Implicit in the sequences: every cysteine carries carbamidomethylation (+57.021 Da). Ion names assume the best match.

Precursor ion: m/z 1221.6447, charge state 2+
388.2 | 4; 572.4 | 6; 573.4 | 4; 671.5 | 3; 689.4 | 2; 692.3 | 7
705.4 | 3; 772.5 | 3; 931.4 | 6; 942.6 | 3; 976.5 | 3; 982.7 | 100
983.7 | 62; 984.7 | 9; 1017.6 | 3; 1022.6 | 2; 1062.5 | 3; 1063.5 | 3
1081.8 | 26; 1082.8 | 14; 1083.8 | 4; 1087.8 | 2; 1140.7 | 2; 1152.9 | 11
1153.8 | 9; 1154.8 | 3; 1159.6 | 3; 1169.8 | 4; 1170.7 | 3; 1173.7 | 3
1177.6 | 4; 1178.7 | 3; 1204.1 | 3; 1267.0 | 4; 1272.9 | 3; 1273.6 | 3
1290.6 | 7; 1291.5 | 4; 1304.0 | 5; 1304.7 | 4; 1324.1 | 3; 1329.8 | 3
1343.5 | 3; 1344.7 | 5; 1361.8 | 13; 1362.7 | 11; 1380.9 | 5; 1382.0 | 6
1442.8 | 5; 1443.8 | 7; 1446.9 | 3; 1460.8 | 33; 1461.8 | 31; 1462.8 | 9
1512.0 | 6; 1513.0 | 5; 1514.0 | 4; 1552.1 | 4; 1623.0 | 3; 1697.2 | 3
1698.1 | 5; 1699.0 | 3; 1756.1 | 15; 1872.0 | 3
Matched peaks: 982.7 -> y10 | 983.7 -> y10 isotope | 1460.8 -> b15 | 1461.8 -> b15 isotope | 1081.8 -> y11 | 1082.8 -> y11 isotope | 1361.8 -> b14 | 1152.9 -> y12 | 1362.7 -> b14 isotope | 1153.8 -> y12 isotope | 1443.8 -> b15-17 | 1290.6 -> b13 | 572.4 -> y6 | 931.4 -> b10 | 1512.0 -> y15 | 1380.9 -> y14 | 1442.8 -> b15-18 | 1513.0 -> y15 isotope | 1291.5 -> b13 isotope | 388.2 -> y4 | 1177.6 -> b12 | 772.5 -> y8 | 1623.0 -> y17-17 | 1159.6 -> b12-18 | 1062.5 -> b11 | 671.5 -> y7 | 1178.7 -> b12 isotope
Candidates: {"EVVTDAMGGAMDLAVPLTVAIGVGR": "strong"}
Modifications: none
Calculated mass: 2441.2658 Da
Precursor mass error: +3.7 ppm
Share of listed intensity explained: 72%
Backbone bonds with an ion: 10 of 24
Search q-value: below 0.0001
Source protein: DNA polymerase I (polA, U1FAR7)
Residues: 858-882
Protein's organism: Cutibacterium granulosum
Neutral mass: 2441.275 Da
Order taken from the database: E1-A10, P16-L17, A20-I21, G22-R25

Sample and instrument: The sample material stems from Cutibacterium granulosum DSM 20700. Proteolysis was carried out with trypsin. Spectra were recorded on Orbitrap Fusion Lumos using CID fragmentation. Fragments were measured at unit resolution, so match them within 0.5 m/z.